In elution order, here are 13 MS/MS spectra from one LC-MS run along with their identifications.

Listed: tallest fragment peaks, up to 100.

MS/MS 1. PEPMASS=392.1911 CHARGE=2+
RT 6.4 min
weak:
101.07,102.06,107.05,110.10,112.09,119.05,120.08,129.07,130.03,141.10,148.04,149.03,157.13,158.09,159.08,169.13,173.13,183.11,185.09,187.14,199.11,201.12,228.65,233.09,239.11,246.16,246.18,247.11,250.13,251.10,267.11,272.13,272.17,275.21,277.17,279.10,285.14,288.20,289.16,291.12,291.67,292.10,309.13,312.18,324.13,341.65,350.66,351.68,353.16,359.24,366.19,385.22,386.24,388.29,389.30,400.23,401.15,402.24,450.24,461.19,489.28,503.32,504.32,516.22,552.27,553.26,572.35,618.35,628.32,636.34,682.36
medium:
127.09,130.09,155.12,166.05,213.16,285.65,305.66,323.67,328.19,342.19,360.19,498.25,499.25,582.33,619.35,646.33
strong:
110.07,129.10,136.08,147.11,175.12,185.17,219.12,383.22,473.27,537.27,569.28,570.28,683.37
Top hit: M[+15.9949]VSGM[+15.9949]VK
ID confidence: 0.90
Precursor error: +1.3 ppm; Bond coverage: 5 of 6; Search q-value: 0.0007; Species: Homo sapiens; Precursor neutral mass: 782.368 Da
Identified fragments:
- y(1)-H2O, 129.10
- y(1)-NH3, 130.09
- y(1), 147.11
- b(2)-CH4SO, 183.11
- a(2), 219.12
- y(2), 246.18
- b(2), 247.11
- precursor-CH4SO(2+), 360.19
- y(4)-CH4SO, 386.24
- y(4), 450.24
- y(5)-CH4SO, 473.27
- y(5), 537.27
- y(6), 636.34

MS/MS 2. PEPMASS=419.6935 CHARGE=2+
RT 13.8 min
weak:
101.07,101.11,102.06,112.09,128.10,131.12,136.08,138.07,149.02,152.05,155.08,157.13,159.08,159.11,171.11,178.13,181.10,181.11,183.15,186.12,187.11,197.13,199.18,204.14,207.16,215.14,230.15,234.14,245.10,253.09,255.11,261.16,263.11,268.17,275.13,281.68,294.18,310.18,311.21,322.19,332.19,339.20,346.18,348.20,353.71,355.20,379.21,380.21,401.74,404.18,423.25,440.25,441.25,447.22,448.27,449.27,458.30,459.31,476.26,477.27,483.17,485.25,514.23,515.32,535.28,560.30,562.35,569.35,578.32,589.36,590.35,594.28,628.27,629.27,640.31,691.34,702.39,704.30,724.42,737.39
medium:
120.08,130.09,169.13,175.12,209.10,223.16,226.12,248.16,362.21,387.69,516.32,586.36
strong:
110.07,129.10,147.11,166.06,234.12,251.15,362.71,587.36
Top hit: M[+15.9949]PFDANK
ID confidence: 0.90
Precursor error: +4.0 ppm; Bond coverage: 6 of 6; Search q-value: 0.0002; Species: Homo sapiens; Precursor neutral mass: 837.372 Da
Identified fragments:
- imm(K), 101.11
- imm(F), 120.08
- y(1)-H2O, 129.10
- y(1)-NH3, 130.09
- y(1), 147.11
- b(2)-CH4SO, 181.10
- b(2), 245.10
- y(2), 261.16
- y(3), 332.19
- y(6)(2+), 346.18
- precursor-CH4SO(2+), 387.69
- y(4), 447.22
- b(5)-CH4SO, 514.23
- b(6)-CH4SO, 628.27
- y(6), 691.34
Probably co-isolated: IHAGPITK, charge 2, m/z 418.75; its peaks: y(2) 248.16, b(2) 251.15, b(3) 322.19, b(4) 379.21, b(5) 476.26, y(5) 515.32, y(6) 586.36

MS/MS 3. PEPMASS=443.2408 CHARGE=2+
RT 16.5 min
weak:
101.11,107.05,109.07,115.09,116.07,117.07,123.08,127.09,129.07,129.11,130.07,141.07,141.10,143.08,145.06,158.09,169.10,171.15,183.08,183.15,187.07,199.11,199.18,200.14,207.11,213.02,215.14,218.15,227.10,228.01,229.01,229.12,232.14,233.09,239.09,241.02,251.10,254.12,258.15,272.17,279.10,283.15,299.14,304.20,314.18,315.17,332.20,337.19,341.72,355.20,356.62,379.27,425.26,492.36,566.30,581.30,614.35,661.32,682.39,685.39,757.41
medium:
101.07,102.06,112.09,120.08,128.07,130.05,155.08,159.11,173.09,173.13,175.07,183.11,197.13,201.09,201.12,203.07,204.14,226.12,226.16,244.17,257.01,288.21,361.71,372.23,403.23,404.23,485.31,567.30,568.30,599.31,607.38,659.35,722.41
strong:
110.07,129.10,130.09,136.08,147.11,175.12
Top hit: EAAELPQK
ID confidence: 0.98
Precursor error: +7.6 ppm; Bond coverage: 5 of 7; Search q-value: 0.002; Species: Homo sapiens; Precursor neutral mass: 884.467 Da
Identified fragments:
- imm(Q), 101.07
- imm(K), 101.11
- a(1), 102.06
- y(1)-H2O, 129.10
- y(1)-NH3, 130.09
- y(1), 147.11
- a(2), 173.09
- b(2)-H2O, 183.08
- b(2), 201.09
- b(3)-H2O, 254.12
- y(2)-NH3, 258.15
- y(3)-NH3, 355.20
- y(3), 372.23
- y(4), 485.31
- y(5), 614.35
- y(6), 685.39

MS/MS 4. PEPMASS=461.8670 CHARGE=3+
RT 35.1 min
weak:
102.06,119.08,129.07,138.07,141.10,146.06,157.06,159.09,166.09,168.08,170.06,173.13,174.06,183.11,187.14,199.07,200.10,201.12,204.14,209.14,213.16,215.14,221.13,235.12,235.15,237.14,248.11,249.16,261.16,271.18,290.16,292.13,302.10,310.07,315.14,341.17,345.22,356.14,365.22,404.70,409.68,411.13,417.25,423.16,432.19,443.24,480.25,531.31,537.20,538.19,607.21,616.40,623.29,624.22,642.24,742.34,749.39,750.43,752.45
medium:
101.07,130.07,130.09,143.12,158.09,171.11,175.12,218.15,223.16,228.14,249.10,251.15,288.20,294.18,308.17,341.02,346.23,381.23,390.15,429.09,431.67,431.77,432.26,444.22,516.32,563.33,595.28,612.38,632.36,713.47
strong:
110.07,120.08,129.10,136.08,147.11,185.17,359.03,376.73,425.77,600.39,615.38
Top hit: QHSSDSFDDAFK
ID confidence: 0.99
Precursor error: +3.8 ppm; Bond coverage: 6 of 11; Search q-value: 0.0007; Species: Homo sapiens; Precursor neutral mass: 1382.579 Da
Identified fragments:
- a(1), 101.07
- imm(H), 110.07
- imm(F), 120.08
- y(1)-H2O, 129.10
- y(1)-NH3, 130.09
- y(1), 147.11
- b(3)-H2O(2+), 168.08
- y(3)(2+), 183.11
- b(2)-H2O, 248.11
- b(2)-NH3, 249.10
- y(2), 294.18
- DDA internal, 302.10
- y(3), 365.22
- b(4)-NH3, 423.16
- y(4), 480.25
- b(5)-H2O, 537.20
- b(5)-NH3, 538.19
- y(5), 595.28
- b(6), 642.24
- y(6), 742.34

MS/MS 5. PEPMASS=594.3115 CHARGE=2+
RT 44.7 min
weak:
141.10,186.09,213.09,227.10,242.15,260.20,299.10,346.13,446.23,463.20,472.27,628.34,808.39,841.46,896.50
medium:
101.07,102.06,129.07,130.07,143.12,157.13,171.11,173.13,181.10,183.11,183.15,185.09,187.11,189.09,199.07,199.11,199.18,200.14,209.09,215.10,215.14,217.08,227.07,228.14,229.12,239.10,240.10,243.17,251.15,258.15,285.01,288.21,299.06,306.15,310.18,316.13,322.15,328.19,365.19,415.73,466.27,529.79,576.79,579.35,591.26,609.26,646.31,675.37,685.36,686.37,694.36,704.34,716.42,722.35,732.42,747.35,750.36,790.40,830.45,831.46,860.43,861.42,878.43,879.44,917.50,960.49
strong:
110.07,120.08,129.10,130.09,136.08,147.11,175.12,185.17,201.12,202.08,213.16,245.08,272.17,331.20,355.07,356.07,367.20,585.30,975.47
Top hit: EDLNHLVGYK
ID confidence: 0.99
Precursor error: +8.6 ppm; Bond coverage: 8 of 9; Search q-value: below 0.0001; Species: Homo sapiens; Precursor neutral mass: 1186.608 Da
Identified fragments:
- a(1), 102.06
- imm(H), 110.07
- y(1)-H2O, 129.10
- y(1)-NH3, 130.09
- imm(Y), 136.08
- y(1), 147.11
- a(2), 217.08
- b(2)-H2O, 227.07
- b(2), 245.08
- y(2), 310.18
- LNH internal, 365.19
- y(3), 367.20
- y(7)(2+), 415.73
- y(4), 466.27
- y(8)(2+), 472.27
- y(9)(2+), 529.79
- y(5), 579.35
- precursor-H2O(2+), 585.30
- b(5)-H2O, 591.26
- b(5), 609.26
- b(6)-H2O, 704.34
- b(6), 722.35
- y(7), 830.45
- b(8)-H2O, 860.43
- b(8)-NH3, 861.42
- b(8), 878.43

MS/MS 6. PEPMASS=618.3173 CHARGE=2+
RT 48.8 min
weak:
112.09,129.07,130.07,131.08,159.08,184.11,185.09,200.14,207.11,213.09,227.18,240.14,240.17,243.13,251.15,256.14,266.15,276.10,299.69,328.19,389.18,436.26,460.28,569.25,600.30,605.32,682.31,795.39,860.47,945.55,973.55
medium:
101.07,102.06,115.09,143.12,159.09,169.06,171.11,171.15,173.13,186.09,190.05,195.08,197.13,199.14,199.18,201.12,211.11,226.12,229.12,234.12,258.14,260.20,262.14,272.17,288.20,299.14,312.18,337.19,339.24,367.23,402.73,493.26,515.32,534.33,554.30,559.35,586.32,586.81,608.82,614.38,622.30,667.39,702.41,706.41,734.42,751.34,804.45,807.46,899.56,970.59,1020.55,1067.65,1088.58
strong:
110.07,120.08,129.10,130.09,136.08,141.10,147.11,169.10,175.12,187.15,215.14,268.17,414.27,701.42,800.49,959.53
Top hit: [+42.0106]-M[+15.9949]ELHILEHR
ID confidence: 0.90
Precursor error: +5.8 ppm; Bond coverage: 6 of 8; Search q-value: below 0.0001; Precursor neutral mass: 1234.620 Da
Identified fragments:
- imm(E), 102.06
- imm(H), 110.07
- imm(R-NH3), 112.09
- y(1), 175.12
- b(1), 190.05
- y(2), 312.18
- y(6)(2+), 402.73
- y(4), 554.30
- b(4), 569.25
- precursor-CH4SO(2+), 586.32
- y(5), 667.39
- b(5), 682.31
- y(6), 804.45

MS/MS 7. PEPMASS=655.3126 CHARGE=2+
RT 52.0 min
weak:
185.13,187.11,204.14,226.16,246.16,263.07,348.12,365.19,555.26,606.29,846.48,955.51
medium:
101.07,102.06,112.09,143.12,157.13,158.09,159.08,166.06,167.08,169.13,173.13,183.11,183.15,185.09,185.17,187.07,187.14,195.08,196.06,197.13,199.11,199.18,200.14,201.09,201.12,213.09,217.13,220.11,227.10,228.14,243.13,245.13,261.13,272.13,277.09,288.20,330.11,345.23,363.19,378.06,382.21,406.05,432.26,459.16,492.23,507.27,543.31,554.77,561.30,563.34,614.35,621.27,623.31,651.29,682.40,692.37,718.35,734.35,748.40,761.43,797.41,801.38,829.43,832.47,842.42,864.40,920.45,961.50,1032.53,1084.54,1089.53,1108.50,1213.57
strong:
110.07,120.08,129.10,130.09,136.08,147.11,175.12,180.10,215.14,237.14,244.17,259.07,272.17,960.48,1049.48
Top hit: LM[+15.9949]EWLEESEK
ID confidence: 0.90
Precursor error: +15.2 ppm; Bond coverage: 7 of 9; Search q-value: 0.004; Species: Homo sapiens; Precursor neutral mass: 1308.611 Da
Identified fragments:
- imm(E), 102.06
- y(1)-H2O, 129.10
- y(1)-NH3, 130.09
- y(1), 147.11
- b(2)-CH4SO, 197.13
- b(2), 261.13
- y(3), 363.19
- y(4), 492.23
- y(5), 621.27
- y(6), 734.35
- y(7), 920.45
- y(8), 1049.48

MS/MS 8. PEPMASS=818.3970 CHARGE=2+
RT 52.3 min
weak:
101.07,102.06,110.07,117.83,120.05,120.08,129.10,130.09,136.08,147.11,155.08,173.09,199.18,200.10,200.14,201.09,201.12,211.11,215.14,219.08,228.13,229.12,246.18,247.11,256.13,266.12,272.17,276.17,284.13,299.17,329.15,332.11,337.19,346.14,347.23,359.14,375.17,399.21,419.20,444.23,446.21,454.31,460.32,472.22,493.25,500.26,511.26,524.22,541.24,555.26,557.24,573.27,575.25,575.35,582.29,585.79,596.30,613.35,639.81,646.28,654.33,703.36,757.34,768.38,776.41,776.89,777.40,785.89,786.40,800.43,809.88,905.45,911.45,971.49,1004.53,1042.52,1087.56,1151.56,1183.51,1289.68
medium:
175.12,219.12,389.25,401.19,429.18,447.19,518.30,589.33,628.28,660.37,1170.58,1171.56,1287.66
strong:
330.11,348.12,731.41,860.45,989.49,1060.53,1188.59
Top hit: EAM[+15.9949]VQAEEAAAEITR with an M+1 precursor
ID confidence: 0.90
Bond coverage: 13 of 14; Precursor neutral mass: 1634.779 Da (M+1 peak)
Identified fragments:
- imm(Q), 101.07
- a(1), 102.06
- a(2), 173.09
- y(1), 175.12
- QA internal, 200.10
- VQ-CO internal, 200.14
- b(2), 201.09
- IT internal, 215.14
- AM[+15.9949] internal, 219.08
- M[+15.9949]V-CO internal, 219.12
- VQ internal, 228.13
- M[+15.9949]V internal, 247.11
- y(2), 276.17
- b(3)-CH4SO, 284.13
- VQA internal, 299.17
- QAE internal, 329.15
- b(3)-H2O, 330.11
- b(3), 348.12
- M[+15.9949]VQ internal, 375.17
- y(3), 389.25
- a(4), 419.20
- b(4)-H2O, 429.18
- AM[+15.9949]VQ internal, 446.21
- b(4), 447.19
- y(4), 518.30
- b(5)-H2O, 557.24
- b(5), 575.25
- b(6)-CH4SO, 582.29
- y(11)-H2O(2+), 585.79
- y(5), 589.33
- b(6)-H2O, 628.28
- b(6), 646.28
- y(6), 660.37
- y(7), 731.41
- y(8), 860.45
- y(9)-H2O, 971.49
- y(9), 989.49
- y(10)-H2O, 1042.52
- y(10), 1060.53
- y(11)-H2O, 1170.58
- y(11)-NH3, 1171.56
- y(11), 1188.59
- y(12), 1287.66

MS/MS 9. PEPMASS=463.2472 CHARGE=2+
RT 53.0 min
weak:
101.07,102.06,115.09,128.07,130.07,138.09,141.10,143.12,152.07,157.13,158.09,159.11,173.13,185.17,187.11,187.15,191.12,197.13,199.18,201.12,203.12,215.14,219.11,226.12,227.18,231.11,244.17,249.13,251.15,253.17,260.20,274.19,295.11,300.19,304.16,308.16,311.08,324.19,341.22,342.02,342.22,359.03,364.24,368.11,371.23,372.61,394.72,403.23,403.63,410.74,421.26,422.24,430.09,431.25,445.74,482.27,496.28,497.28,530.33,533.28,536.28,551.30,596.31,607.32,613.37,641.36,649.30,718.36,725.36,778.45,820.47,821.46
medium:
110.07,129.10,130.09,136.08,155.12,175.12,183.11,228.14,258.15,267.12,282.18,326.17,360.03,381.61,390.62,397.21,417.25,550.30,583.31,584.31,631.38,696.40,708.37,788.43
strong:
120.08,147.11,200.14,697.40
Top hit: M[+15.9949]FTILER
ID confidence: 0.90
Precursor error: +6.4 ppm; Bond coverage: 6 of 6; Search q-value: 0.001; Species: Homo sapiens; Precursor neutral mass: 924.480 Da
Identified fragments:
- imm(E), 102.06
- imm(F), 120.08
- y(1)-NH3, 158.09
- y(1), 175.12
- b(2)-CH4SO, 231.11
- a(2), 267.12
- b(2), 295.11
- y(2), 304.16
- y(3), 417.25
- precursor-CH4SO(2+), 431.25
- y(4), 530.33
- y(5)-H2O, 613.37
- y(5), 631.38
- y(6), 778.45
Probably co-isolated: AFTADFVR, charge 2, m/z 463.74; its peaks: b(2) 219.11, y(2) 274.19, y(3) 421.26, y(4) 536.28, y(5) 607.32, y(6) 708.37

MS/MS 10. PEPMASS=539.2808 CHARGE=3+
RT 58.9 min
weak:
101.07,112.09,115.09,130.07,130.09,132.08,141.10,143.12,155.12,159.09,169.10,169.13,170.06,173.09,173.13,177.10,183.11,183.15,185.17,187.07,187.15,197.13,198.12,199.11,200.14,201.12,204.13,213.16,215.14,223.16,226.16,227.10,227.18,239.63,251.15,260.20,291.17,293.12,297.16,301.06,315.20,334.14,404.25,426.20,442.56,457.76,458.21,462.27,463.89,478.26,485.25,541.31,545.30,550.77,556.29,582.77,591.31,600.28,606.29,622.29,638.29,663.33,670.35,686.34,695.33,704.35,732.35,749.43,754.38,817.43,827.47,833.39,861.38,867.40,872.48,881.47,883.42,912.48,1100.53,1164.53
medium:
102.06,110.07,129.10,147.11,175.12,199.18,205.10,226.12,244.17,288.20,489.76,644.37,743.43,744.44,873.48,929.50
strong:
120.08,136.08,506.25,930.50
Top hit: LLPQAEM[+15.9949]FEHLSGK
ID confidence: 0.99
Precursor error: +8.0 ppm; Bond coverage: 9 of 13; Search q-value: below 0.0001; Species: Homo sapiens; Precursor neutral mass: 1614.821 Da
Identified fragments:
- imm(Q), 101.07
- imm(E), 102.06
- imm(H), 110.07
- imm(F), 120.08
- y(1)-H2O, 129.10
- y(1)-NH3, 130.09
- y(1), 147.11
- a(2), 199.18
- y(2), 204.13
- b(2), 227.18
- y(3), 291.17
- PQA internal, 297.16
- y(4), 404.25
- y(12)(3+), 463.89
- y(5), 541.31
- y(10)-CH4SO(2+), 550.77
- y(10)(2+), 582.77
- y(11)-NH3(2+), 638.29
- b(11)(2+), 663.33
- y(6), 670.35
- y(12)(2+), 695.33
- y(7), 817.43
- y(10), 1164.53
Probably co-isolated: RWYPEEYEFAPK, charge 3, m/z 538.93; its peaks: y(2) 244.17, y(3) 315.20, y(4) 462.27, b(3) 506.25, y(5) 591.31, b(5) 732.35, y(6) 754.38, b(6) 861.38, y(7) 883.42

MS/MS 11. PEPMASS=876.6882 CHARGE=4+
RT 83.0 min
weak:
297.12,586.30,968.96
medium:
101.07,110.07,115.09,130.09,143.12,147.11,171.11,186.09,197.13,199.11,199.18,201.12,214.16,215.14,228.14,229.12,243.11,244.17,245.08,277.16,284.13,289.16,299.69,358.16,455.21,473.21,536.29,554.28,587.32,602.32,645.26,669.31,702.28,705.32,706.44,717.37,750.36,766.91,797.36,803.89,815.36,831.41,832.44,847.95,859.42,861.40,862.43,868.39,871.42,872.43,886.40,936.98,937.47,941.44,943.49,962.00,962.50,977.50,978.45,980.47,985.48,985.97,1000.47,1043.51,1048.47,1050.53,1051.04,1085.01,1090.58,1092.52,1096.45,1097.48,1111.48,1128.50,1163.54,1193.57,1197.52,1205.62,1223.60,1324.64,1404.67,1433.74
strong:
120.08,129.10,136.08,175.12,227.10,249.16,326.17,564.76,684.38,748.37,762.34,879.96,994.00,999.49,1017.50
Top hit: YLPEVM[+15.9949]GDGLANQINNPEVEVDITKPDM[+15.9949]TIR
ID confidence: 0.90
Precursor error: +7.9 ppm; Bond coverage: 14 of 30; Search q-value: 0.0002; Species: Homo sapiens; Precursor neutral mass: 3502.724 Da
Identified fragments:
- imm(Q), 101.07
- imm(Y), 136.08
- y(1), 175.12
- a(2), 249.16
- b(2), 277.16
- PEV internal, 326.17
- PEVM[+15.9949] internal, 473.21
- y(4), 536.29
- PEVEV internal, 554.28
- y(5)-CH4SO, 587.32
- b(5), 602.32
- PEVM[+15.9949]GD internal, 645.26
- PEVEVD internal, 669.31
- y(12)(2+), 717.37
- y(6), 748.37
- y(13)(2+), 766.91
- y(15)-CH4SO(2+), 847.95
- precursor-NH3(4+), 872.43
- y(15)(2+), 879.96
- y(16)(2+), 936.98
- y(17)-CH4SO(2+), 962.00
- y(17)-CH4SO(2+) 13C, 962.50
- y(8), 977.50
- y(17)-NH3(2+), 985.48
- y(17)(2+), 994.00
- y(18)(2+), 1050.53
- y(9), 1090.58
- y(10), 1205.62
- b(13), 1404.67
- y(12), 1433.74

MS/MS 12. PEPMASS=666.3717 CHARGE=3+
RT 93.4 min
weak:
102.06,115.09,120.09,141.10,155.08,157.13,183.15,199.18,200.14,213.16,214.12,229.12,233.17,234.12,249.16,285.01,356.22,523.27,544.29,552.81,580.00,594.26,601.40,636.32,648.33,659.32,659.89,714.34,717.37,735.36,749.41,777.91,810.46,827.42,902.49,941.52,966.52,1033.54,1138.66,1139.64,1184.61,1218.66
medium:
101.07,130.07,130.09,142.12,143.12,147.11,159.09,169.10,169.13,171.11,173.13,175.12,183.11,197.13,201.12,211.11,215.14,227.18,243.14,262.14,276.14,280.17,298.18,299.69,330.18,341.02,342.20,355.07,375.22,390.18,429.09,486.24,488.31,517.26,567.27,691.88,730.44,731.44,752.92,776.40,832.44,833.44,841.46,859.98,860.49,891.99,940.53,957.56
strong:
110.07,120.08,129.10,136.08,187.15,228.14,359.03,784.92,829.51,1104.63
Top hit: LTTLADLFRPPIDLM[+15.9949]HK
ID confidence: 0.99
Precursor error: +5.9 ppm; Bond coverage: 9 of 16; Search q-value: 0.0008; Species: Homo sapiens; Precursor neutral mass: 1996.093 Da
Identified fragments:
- imm(H), 110.07
- imm(F), 120.08
- y(1)-H2O, 129.10
- y(1)-NH3, 130.09
- y(1), 147.11
- a(2), 187.15
- b(2)-H2O, 197.13
- b(2), 215.14
- b(3)-H2O, 298.18
- IDL internal, 342.20
- y(4), 544.29
- y(9)-H2O(2+), 552.81
- y(5), 659.32
- y(11)-CH4SO(2+), 659.89
- y(11)(2+), 691.88
- y(12)(2+), 749.41
- y(13)-CH4SO(2+), 752.92
- y(13)-NH3(2+), 776.40
- y(13)(2+), 784.92
- y(14)-H2O(2+), 832.44
- y(14)(2+), 841.46
- y(15)-CH4SO(2+), 859.98
- y(15)-CH4SO(2+) 13C, 860.49
- y(15)(2+), 891.99
- y(8), 966.52
Probably co-isolated: LNFQVELLLDK, charge 2, m/z 666.39; its peaks: b(2) 228.14, y(2) 262.14, y(4) 488.31, y(5) 601.40, y(7) 829.51, y(8) 957.56, y(9) 1104.63

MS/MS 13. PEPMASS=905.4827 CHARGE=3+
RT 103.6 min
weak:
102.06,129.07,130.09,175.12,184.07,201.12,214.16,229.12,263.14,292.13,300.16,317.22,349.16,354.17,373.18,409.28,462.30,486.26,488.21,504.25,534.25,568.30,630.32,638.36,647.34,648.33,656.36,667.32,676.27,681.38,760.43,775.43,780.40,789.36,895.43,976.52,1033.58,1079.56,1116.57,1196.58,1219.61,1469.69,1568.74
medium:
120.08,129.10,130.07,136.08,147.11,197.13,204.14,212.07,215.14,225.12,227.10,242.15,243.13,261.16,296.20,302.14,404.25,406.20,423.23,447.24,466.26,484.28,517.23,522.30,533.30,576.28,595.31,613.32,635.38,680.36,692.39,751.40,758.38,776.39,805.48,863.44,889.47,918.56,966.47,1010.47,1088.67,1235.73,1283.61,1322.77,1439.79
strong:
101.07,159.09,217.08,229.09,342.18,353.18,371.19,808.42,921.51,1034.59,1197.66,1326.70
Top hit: NNIPEPVVIGIVWSSVM[+15.9949]STVEWNK
ID confidence: 0.90
Precursor error: +17.6 ppm; Bond coverage: 14 of 23; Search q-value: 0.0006; Species: Homo sapiens; Precursor neutral mass: 2713.426 Da
Identified fragments:
- imm(E), 102.06
- y(1)-H2O, 129.10
- y(1)-NH3, 130.09
- y(1), 147.11
- imm(W), 159.09
- b(2)-NH3, 212.07
- b(2), 229.09
- y(2), 261.16
- PVV internal, 296.20
- b(3), 342.18
- PVVI internal, 409.28
- PEPV internal, 423.23
- y(3), 447.24
- PEPVV internal, 522.30
- y(4), 576.28
- PEPVVI internal, 635.38
- y(6)-H2O, 758.38
- y(6), 776.39
- y(7), 863.44
- y(8), 1010.47
- b(10), 1033.58
- y(10), 1196.58
- y(11)-CH4SO, 1219.61
- y(11), 1283.61
- y(12), 1469.69
- y(13), 1568.74
Probably co-isolated: ELQLEYLLGAFESLGK, charge 2, m/z 905.50; its peaks: y(2) 204.14, b(2) 243.13, y(3) 317.22, b(3) 371.19, y(4) 404.25, b(4) 484.28, y(5) 533.30, b(5) 613.32, y(6) 680.36, y(7) 751.40, y(8) 808.42, b(7) 889.47, y(9) 921.51, y(10) 1034.59, y(11) 1197.66, y(12) 1326.70, y(13) 1439.79

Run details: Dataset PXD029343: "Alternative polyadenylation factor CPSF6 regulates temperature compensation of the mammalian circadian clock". organism=Homo sapiens. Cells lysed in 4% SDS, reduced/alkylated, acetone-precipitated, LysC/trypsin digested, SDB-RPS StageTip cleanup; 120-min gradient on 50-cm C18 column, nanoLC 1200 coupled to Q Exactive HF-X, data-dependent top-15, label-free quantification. Sample conditions: strain: U-2 OS; material: cells. Protease for the digest: trypsin. The data were collected using HCD fragmentation.